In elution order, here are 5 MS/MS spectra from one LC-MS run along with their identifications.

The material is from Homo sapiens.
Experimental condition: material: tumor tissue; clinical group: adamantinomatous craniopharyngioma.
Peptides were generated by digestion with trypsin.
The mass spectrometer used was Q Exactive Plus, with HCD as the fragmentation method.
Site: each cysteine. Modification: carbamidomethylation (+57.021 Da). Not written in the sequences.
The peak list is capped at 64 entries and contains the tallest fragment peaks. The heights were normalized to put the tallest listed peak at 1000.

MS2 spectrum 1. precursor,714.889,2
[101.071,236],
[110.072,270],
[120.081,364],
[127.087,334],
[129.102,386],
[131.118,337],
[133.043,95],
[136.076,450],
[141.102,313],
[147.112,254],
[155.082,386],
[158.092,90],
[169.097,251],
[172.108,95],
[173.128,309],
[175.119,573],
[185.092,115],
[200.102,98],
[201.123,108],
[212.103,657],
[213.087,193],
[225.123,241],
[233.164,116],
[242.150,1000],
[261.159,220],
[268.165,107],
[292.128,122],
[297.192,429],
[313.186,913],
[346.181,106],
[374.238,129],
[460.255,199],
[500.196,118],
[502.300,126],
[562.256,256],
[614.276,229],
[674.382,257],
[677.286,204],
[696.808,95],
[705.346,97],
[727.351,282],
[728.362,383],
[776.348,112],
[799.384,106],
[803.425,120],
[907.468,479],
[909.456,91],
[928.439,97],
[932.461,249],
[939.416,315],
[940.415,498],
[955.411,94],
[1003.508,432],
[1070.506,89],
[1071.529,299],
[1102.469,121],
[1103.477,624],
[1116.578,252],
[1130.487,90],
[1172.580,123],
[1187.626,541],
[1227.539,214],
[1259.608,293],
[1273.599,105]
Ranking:
#1 IQALAEETAQNLK, probability 99%
Intensity explained: 31% | Source protein: Exocyst complex component 8 (EXOC8, Q8IYI6)
Marked peaks: b2 at 242.150 | b3 at 313.186 | y11 at 1187.626 | y9 at 1003.508 | y1-H2O at 129.102 | y6 at 674.382 | y1 at 147.112 | y10 at 1116.578 | y8 at 932.461 | b2-NH3 at 225.123 | immonium Q at 101.071 | y3 at 374.238 | y4 at 502.300 | y7 at 803.425 | b9-H2O at 909.456

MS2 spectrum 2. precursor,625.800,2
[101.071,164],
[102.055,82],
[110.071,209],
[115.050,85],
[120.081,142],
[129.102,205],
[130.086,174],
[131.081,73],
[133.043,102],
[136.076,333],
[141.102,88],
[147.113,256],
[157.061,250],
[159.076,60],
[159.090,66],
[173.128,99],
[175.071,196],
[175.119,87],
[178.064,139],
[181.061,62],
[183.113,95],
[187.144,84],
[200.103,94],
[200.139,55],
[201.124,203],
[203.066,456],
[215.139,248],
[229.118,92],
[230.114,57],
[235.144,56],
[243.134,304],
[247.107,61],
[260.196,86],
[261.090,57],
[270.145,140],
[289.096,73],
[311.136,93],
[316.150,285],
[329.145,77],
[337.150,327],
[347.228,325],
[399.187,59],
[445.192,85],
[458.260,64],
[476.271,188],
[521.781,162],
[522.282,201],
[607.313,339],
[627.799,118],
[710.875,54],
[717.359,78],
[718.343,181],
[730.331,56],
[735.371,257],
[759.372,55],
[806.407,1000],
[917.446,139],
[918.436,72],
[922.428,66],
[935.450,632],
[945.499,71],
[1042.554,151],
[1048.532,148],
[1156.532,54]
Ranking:
#1 SDLEAQMESLK, probability 99%
Intensity explained: 65% | Source protein: Keratin, type I cuticular Ha3-II (KRT33B, Q14525)
Marked peaks: y7 at 806.407 | y8 at 935.450 | b2 at 203.066 | y5 at 607.313 | y3 at 347.228 | internal LE at 243.134 | b3 at 316.150 | y6 at 735.371 | y1 at 147.113 | internal LE-CO at 215.139 | y1-H2O at 129.102 | internal SL at 201.124 | a2 at 175.071 | y4 at 476.271 | y6-NH3 at 718.343 | y1-NH3 at 130.086 | immonium Q at 101.071 | y9 at 1048.532 | y8-H2O at 917.446 | internal SL-CO at 173.128 | internal SL-H2O at 183.113 | internal AQ at 200.103 | internal EAQ-H2O at 311.136 | internal DL at 229.118 | y2 at 260.196 | b4 at 445.192 | immonium E at 102.055 | y6-H2O at 717.359 | internal EAQ at 329.145 | y4-H2O at 458.260 | internal ME at 261.090

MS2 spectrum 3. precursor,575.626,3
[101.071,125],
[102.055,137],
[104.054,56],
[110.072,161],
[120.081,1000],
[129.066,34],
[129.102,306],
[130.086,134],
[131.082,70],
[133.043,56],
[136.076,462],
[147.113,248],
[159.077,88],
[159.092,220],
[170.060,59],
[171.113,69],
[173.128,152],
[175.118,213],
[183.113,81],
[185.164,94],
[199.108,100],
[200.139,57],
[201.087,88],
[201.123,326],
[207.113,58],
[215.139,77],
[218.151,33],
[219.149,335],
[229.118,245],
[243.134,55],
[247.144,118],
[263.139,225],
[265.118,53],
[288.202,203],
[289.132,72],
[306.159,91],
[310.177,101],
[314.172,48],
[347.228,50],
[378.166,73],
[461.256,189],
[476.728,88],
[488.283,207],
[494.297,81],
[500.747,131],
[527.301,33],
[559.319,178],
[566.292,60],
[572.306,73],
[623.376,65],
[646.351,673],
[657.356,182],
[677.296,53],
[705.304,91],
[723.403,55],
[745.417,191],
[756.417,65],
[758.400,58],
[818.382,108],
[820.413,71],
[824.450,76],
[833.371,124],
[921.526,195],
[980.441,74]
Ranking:
#1 VFDKDGNGFVSAAELR, probability 99%
Intensity explained: 38% | Source protein: Calmodulin-like protein 3 (CALML3, P27482)
Marked peaks: immonium F at 120.081 | y6 at 646.351 | a2 at 219.149 | y1 at 175.118 | y4 at 488.283 | y2 at 288.202 | y7 at 745.417 | y5 at 559.319 | immonium E at 102.055 | b8 at 833.371 | b2 at 247.144 | b9 at 980.441 | internal AEL at 314.172

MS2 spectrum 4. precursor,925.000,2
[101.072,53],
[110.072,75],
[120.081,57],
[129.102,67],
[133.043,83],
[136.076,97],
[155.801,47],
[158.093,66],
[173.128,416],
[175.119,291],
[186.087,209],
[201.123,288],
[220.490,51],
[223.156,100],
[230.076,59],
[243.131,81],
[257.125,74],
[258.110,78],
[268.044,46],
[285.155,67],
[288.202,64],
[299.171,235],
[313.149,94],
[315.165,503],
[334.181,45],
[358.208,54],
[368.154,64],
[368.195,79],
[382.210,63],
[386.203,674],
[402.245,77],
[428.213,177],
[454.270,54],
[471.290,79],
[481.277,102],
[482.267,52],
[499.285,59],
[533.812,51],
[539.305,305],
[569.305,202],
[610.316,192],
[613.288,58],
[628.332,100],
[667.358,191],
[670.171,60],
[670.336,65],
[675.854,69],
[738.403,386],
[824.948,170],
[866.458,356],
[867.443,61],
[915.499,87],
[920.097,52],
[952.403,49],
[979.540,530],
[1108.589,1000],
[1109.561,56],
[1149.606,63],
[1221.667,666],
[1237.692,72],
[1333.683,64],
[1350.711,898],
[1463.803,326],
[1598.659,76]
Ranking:
#1 TVNALEIELQAQHNLR, probability 99%
Intensity explained: 82%
Marked peaks: y9 at 1108.589 | y11 at 1350.711 | b4 at 386.203 | y10 at 1221.667 | y8 at 979.540 | b3 at 315.165 | a2 at 173.128 | y6 at 738.403 | y7 at 866.458 | y12 at 1463.803 | y4 at 539.305 | y1 at 175.119 | b2 at 201.123 | internal NAL at 299.171 | internal NA at 186.087 | b6-H2O at 610.316 | y5 at 667.358 | internal NALE at 428.213 | y14^2+ at 824.948 | b5-H2O at 481.277 | b6 at 628.332 | internal LE at 243.131 | a5 at 471.290 | b4-H2O at 368.195 | y3 at 402.245 | immonium H at 110.072 | y11^2+ at 675.854 | internal VNA at 285.155 | y1-NH3 at 158.093 | y2 at 288.202 | y11-NH3 at 1333.683 | b5 at 499.285 | a4 at 358.208 | immonium Q at 101.072 | b5-NH3 at 482.267

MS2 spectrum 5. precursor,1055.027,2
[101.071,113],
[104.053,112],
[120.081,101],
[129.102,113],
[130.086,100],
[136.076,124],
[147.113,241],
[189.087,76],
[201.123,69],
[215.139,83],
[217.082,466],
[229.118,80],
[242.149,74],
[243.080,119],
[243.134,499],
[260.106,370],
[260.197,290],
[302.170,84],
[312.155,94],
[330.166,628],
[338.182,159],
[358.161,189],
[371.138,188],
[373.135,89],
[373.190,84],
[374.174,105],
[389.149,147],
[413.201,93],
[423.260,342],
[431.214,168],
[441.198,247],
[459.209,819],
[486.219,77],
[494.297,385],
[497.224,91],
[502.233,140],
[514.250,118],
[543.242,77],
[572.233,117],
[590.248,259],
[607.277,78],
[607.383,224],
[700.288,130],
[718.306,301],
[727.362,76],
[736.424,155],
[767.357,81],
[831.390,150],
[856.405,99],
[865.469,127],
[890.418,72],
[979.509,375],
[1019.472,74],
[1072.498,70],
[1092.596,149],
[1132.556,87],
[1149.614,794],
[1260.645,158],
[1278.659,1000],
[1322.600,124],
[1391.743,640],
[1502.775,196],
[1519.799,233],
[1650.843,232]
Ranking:
#1 TDLEMQIEGLNEELAYLK, probability 99%
Intensity explained: 88% | Source protein: Keratin, type I cytoskeletal 15 (KRT15, P19012)
Marked peaks: y11 at 1278.659 | b4 at 459.209 | y10 at 1149.614 | y12 at 1391.743 | b3 at 330.166 | internal LE at 243.134 | b2 at 217.082 | y4 at 494.297 | y8 at 979.509 | internal MQ at 260.106 | y3 at 423.260 | b6 at 718.306 | y2 at 260.197 | b5 at 590.248 | b4-H2O at 441.198 | y1 at 147.113 | y13 at 1519.799 | y14 at 1650.843 | y5 at 607.383 | y13-NH3 at 1502.775 | internal DLE at 358.161 | internal EMQ-H2O at 371.138 | a4 at 431.214 | y11-H2O at 1260.645 | y6 at 736.424 | b7 at 831.390 | y9 at 1092.596 | internal EMQ at 389.149 | internal LEMQ at 502.233 | y7 at 865.469 | immonium Y at 136.076 | b5-H2O at 572.233 | immonium Q at 101.071 | y1-H2O at 129.102 | immonium M at 104.053 | internal LEM at 374.174 | y1-NH3 at 130.086 | b3-H2O at 312.155 | internal NEE at 373.135 | internal MQI at 373.190 | a3 at 302.170 | internal LE-CO at 215.139 | internal DL at 229.118 | internal LNEE at 486.219 | a2 at 189.087 | internal QI at 242.149 | internal DL-CO at 201.123